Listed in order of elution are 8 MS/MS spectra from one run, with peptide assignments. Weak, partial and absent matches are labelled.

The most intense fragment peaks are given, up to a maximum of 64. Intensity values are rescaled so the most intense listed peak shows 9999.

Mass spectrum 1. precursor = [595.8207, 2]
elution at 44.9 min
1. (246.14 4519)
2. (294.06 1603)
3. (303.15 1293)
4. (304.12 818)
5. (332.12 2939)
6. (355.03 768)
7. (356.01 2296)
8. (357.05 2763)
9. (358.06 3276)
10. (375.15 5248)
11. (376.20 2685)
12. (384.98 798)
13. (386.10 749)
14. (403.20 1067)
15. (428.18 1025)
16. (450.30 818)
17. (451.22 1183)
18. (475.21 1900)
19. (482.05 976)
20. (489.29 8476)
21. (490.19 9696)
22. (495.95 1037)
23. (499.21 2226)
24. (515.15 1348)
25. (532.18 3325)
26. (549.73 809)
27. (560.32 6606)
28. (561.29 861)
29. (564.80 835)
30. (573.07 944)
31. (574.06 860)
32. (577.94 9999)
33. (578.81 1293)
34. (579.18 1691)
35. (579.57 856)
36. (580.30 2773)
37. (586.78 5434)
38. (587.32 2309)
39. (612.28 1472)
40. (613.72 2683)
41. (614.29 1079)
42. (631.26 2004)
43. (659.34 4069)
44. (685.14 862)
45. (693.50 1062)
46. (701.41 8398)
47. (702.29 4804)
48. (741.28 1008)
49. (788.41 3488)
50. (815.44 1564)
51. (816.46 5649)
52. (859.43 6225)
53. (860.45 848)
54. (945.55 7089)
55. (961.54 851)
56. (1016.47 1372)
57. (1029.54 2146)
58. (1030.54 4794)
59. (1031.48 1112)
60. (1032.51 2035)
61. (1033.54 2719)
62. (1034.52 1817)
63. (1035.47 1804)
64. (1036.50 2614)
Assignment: [TMTpro]-AIPDDEAR
Estimated probability: 99%
Alternative assignments: nothing close
Chemical formula: C44[13C]7H84N12[15N]2O18 | Protein: D-threo-aldose 1-dehydrogenase (KY5_0078, A0A291Q0S1) | Neutral mass: 1189.627 Da | Order not fixed by the main ion series: none
Identified fragments:
246.14 y2
303.15 y5^2
375.15 y3
376.20 b1
489.29 b2
490.19 y4
586.78 parent-18^2
701.41 b4
702.29 y6
815.44 y7
816.46 b5
945.55 b6
1016.47 b7

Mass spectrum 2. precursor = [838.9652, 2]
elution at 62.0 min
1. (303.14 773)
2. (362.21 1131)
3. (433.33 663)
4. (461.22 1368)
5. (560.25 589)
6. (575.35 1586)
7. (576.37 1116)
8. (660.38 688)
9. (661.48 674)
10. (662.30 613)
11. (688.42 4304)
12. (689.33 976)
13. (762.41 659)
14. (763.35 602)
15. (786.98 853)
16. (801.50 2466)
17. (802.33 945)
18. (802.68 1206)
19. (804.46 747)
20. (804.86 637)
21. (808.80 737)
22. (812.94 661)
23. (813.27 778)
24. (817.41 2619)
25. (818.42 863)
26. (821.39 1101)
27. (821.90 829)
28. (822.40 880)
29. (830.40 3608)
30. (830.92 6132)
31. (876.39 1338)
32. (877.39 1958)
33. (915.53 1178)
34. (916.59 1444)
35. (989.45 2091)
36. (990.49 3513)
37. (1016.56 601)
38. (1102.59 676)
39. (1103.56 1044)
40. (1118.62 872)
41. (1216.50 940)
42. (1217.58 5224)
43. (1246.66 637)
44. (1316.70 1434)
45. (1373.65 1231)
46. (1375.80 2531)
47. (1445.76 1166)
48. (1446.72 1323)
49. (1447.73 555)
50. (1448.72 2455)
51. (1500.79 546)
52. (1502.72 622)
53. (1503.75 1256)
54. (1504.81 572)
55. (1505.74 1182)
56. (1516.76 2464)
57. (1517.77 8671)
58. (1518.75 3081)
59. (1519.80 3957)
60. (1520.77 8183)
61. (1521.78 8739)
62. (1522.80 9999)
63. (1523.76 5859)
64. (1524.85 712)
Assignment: [TMTpro]-GVNILNTTQEAGR
Estimated probability: 99%
Alternative assignments: nothing close
Chemical formula: C64[13C]7H122N20[15N]2O24 | Protein: TldD family protein, Actinobacterial subgroup (KY5_1721, A0A291Q4W2) | Neutral mass: 1675.916 Da | Order not fixed by the main ion series: Q9-E10
Identified fragments:
303.14 y3
362.21 b1
433.33 a2
461.22 b2
560.25 y5
575.35 b3
660.38 a4
688.42 b4
689.33 b4+i
762.41 y7
801.50 b5
802.33 b5+i
830.40 parent-18^2
830.92 parent-17^2
876.39 y8
915.53 b6
989.45 y9
1016.56 b7
1102.59 y10
1216.50 y11
1445.76 b11
1502.72 b12

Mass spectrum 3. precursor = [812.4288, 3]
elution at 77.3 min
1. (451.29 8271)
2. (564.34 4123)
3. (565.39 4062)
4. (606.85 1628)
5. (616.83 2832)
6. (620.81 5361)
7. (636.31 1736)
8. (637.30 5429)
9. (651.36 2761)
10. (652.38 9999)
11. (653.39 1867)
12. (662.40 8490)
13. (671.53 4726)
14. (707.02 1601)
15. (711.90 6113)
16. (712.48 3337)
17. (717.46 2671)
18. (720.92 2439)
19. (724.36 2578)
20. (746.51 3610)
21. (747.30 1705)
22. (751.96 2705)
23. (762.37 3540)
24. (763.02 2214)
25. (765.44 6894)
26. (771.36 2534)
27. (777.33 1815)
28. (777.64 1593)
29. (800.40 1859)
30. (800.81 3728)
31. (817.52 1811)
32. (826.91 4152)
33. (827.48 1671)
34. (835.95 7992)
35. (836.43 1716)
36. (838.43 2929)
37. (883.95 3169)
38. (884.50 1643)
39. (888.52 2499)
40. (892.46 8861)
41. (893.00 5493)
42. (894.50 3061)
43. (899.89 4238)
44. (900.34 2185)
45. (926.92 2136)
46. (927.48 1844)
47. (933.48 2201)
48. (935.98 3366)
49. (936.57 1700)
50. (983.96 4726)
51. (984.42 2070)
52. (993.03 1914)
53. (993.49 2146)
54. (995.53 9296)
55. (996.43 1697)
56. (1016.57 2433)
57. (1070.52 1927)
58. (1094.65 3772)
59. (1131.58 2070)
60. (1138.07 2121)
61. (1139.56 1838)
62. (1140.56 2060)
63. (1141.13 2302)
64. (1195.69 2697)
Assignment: [TMTpro]-LAEAAQNNPASLMSALMTAAR
Estimated probability: 60%
Alternative assignments: nothing close
Neutral mass: 2434.265 Da
Identified fragments:
662.40 y6
717.46 y14^2
838.43 y16^2
888.52 b6
933.48 y9-18
1131.58 b20^2
1195.69 b9-18

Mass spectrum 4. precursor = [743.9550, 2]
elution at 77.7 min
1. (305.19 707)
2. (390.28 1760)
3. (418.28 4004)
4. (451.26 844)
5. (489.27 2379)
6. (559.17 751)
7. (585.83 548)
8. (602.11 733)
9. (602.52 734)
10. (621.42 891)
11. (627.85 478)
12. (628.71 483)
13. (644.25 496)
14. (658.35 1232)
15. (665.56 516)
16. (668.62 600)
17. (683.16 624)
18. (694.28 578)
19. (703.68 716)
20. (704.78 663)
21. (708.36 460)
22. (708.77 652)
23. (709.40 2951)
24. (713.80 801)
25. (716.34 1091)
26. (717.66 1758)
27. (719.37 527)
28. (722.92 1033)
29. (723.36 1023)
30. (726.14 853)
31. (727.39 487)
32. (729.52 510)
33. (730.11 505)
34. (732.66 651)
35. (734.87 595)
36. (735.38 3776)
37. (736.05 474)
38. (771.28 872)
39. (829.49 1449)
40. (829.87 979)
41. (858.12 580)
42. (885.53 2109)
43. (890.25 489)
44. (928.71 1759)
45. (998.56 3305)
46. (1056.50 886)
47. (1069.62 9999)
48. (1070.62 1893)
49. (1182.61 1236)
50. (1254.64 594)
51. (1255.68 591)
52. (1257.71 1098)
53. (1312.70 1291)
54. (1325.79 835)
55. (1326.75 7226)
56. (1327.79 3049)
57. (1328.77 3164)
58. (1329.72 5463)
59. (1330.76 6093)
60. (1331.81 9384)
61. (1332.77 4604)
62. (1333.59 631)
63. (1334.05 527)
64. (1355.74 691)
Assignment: [TMTpro]-IALNLVQNAAR
Estimated probability: 99%
Alternative assignments: nothing close
Chemical formula: C59[13C]7H116N18[15N]2O18 | Protein: histidine kinase (KY5_5992, A0A291QGS2) | Neutral mass: 1485.895 Da | Order not fixed by the main ion series: Q7-A10
Identified fragments:
390.28 a1
418.28 b1
489.27 b2
559.17 y5
602.52 b3
658.35 y6
716.34 b4
735.38 parent-18^2
829.49 b5
885.53 y8
928.71 b6
998.56 y9
1069.62 y10
1070.62 y10+i
1312.70 b10

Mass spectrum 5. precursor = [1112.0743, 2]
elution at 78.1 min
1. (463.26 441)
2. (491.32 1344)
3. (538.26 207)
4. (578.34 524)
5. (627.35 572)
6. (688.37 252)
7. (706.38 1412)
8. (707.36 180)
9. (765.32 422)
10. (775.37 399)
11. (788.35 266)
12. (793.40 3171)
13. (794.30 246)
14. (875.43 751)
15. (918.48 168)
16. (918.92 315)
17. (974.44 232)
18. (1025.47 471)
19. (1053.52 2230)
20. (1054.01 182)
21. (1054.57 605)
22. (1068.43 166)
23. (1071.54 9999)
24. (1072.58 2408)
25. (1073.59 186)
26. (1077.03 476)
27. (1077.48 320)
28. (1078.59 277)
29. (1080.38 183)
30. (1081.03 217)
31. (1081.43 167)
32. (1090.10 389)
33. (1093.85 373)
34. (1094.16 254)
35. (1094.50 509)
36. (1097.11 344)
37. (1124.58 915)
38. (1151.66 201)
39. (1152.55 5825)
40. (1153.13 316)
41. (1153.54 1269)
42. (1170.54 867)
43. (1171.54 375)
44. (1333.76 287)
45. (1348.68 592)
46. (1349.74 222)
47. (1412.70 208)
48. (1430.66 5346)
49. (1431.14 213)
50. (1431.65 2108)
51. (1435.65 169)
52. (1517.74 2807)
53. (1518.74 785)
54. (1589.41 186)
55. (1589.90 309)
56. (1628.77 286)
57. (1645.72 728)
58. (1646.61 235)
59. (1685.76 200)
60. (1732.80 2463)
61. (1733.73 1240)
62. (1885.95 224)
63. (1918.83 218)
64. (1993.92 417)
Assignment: [TMTpro]-WSQSPYVPVSSYTVYR
Estimated probability: 99%
Alternative assignments: nothing close
Chemical formula: C98[13C]7H152N22[15N]2O29 | Protein: Ring canal kelch-like protein (KY5_0169, A0A291Q108) | Neutral mass: 2222.134 Da | Order not fixed by the main ion series: S11-Y12, T13-V14, Y15-R16
Identified fragments:
463.26 a1
491.32 b1
538.26 y4
578.34 b2
688.37 b3-18
706.38 b3
707.36 b3+i
765.32 a4
775.37 b4-18
788.35 y6
793.40 b4
794.30 b4+i
875.43 y7
974.44 y8
1025.47 a6
1053.52 b6
1071.54 y9
1072.58 y9+i
1124.58 a7
1152.55 b7
1170.54 y10
1171.54 y10+i
1333.76 y11
1348.68 b9
1349.74 b9+i
1412.70 y12-18
1430.66 y12
1435.65 b10
1517.74 y13
1518.74 y13+i
1628.77 y14-17
1645.72 y14
1646.61 y14+i
1685.76 b12
1732.80 y15
1733.73 y15+i
1885.95 b14

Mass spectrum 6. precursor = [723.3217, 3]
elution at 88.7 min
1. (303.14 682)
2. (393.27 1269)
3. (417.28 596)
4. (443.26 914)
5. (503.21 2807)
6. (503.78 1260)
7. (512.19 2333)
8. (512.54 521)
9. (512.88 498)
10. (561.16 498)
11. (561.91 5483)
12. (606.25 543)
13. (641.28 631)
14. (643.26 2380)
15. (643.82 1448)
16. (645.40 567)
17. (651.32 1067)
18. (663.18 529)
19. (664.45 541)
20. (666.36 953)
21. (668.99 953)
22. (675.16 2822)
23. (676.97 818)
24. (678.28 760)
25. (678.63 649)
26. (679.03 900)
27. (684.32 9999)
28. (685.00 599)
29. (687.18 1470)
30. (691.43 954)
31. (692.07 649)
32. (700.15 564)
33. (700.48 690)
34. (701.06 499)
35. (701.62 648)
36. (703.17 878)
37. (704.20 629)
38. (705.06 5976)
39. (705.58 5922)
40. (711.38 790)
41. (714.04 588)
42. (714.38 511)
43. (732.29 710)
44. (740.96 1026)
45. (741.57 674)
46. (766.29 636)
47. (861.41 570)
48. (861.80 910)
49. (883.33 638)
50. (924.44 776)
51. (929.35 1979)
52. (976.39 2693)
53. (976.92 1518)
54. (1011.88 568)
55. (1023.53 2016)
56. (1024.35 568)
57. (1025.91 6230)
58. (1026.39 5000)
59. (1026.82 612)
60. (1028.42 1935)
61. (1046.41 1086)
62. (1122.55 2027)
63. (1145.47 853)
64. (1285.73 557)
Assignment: [TMTpro]-AGDDC[Carbamidomethyl]TVVYC[Carbamidomethyl]EFDDVV
Estimated probability: 90%
Alternative assignments: nothing close
Chemical formula: C86[13C]7H139N19[15N]2O34S2 | Protein: Uncharacterized protein (KY5_0694c, A0A291Q287) | Neutral mass: 2166.943 Da | Order not fixed by the main ion series: A1-D4, C5-T6, C10-F12
Identified fragments:
561.91 b8^2
643.26 b9^2
645.40 b4-18
663.18 b4
714.38 b10-18^2
861.80 b12^2
883.33 y7
924.44 b6
976.39 b14^2
1023.53 b7
1024.35 b7+i
1025.91 b15^2
1028.42 y8-18
1046.41 y8
1122.55 b8
1145.47 y9
1285.73 b9

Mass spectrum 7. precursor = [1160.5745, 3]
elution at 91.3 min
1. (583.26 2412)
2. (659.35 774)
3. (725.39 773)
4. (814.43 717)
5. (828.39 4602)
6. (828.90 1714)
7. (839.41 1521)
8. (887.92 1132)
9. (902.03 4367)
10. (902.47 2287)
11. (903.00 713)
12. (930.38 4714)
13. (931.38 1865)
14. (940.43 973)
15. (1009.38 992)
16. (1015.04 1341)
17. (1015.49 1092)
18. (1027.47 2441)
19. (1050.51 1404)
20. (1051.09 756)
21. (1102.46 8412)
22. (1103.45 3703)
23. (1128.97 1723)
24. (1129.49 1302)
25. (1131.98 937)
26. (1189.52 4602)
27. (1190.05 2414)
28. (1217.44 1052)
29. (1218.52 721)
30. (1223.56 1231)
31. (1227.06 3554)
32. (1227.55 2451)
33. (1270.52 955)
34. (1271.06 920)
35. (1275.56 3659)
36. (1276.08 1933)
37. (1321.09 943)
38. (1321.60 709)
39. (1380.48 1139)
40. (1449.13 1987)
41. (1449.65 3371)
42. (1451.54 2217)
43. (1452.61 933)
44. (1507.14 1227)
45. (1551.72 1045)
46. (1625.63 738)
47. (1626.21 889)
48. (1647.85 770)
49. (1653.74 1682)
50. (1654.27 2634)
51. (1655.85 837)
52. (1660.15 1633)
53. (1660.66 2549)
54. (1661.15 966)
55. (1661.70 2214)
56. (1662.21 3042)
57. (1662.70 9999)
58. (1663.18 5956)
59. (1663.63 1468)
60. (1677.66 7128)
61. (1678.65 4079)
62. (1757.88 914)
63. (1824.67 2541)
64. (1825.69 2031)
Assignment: [TMTpro]-YDAANTSPVK[TMTpro]FPEAYDGDFFAGEFGR
Estimated probability: 99%
Alternative assignments: nothing close
Chemical formula: C148[13C]14H229N33[15N]4O48 | Protein: Cytochrome (KY5_6931, A0A291QJP6) | Neutral mass: 3478.702 Da | Order not fixed by the main ion series: P8-V9, P12-E13, G17-D18, F19-E23, F24-G25
Identified fragments:
583.26 b2
725.39 b4
828.39 b10^2
839.41 b5
902.03 b11^2
930.38 y8
931.38 y8+i
940.43 b6
1009.38 b7-18
1015.04 b13^2
1027.47 b7
1050.51 b14^2
1102.46 y10
1103.45 y10+i
1128.97 y17^2
1131.98 b15^2
1189.52 b16^2
1217.44 y11
1218.52 y11+i
1223.56 b9
1227.06 y19^2
1270.52 y20^2
1275.56 b18^2
1321.09 y21^2
1380.48 y12
1449.65 y24^2
1451.54 y13
1452.61 y13+i
1507.14 y25^2
1551.72 b23^2
1653.74 b25^2
1655.85 b10
1660.66 y15-17
1677.66 y15
1678.65 y15+i
1824.67 y16
1825.69 y16+i

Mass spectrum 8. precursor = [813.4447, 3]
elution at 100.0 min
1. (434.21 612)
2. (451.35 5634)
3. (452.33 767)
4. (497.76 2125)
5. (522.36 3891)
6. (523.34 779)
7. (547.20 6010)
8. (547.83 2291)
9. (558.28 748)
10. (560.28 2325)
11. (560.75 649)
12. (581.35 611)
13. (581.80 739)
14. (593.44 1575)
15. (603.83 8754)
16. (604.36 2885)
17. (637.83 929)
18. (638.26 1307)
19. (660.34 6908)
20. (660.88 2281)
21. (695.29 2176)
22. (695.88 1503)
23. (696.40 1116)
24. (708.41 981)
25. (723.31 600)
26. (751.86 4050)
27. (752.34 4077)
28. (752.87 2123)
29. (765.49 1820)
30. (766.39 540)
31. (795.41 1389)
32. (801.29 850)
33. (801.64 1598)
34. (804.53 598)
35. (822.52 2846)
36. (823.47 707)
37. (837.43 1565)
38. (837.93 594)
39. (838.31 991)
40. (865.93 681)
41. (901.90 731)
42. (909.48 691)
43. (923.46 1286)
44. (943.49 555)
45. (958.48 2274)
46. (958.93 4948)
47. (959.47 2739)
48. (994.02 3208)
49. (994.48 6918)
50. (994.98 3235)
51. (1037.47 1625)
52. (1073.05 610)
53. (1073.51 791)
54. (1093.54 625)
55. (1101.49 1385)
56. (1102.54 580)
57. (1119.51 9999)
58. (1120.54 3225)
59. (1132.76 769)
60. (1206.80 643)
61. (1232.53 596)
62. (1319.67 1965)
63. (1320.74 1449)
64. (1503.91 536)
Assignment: [TMTpro]-LGGDEFAVLLPIADSTTSATR
Estimated probability: 90%
Alternative assignments: nothing close
Chemical formula: C101[13C]7H177N25[15N]2O36 | Protein: Phosphodiesterase (KY5_5653, A0A291QG54) | Neutral mass: 2437.312 Da | Order not fixed by the main ion series: L1-F6, P11-I12, S18-T20
Identified fragments:
434.21 y4
497.76 b7^2
560.28 y11^2
603.83 b9^2
660.34 b10^2
723.31 y7
765.49 b12^2
801.29 b13^2
901.90 b15^2
909.48 y9
923.46 b6
943.49 b16-18^2
994.02 b17-18^2
994.48 b7
1037.47 b18-18^2
1073.05 b19-18^2
1093.54 b8
1101.49 y11-18
1119.51 y11
1120.54 y11+i
1132.76 b20^2
1206.80 b9
1232.53 y12
1319.67 b10
1320.74 b10+i

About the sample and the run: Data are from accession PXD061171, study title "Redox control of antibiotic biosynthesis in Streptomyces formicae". The origin of the sample is Streptomyces formicae. Sample conditions: material: whole-cell biomass; medium: SFM agar; time: 5 days growth. Proteins were subjected to digestion with trypsin. Setup: Orbitrap Eclipse, CID. Fragments were measured at unit resolution, so match them within 0.5 m/z.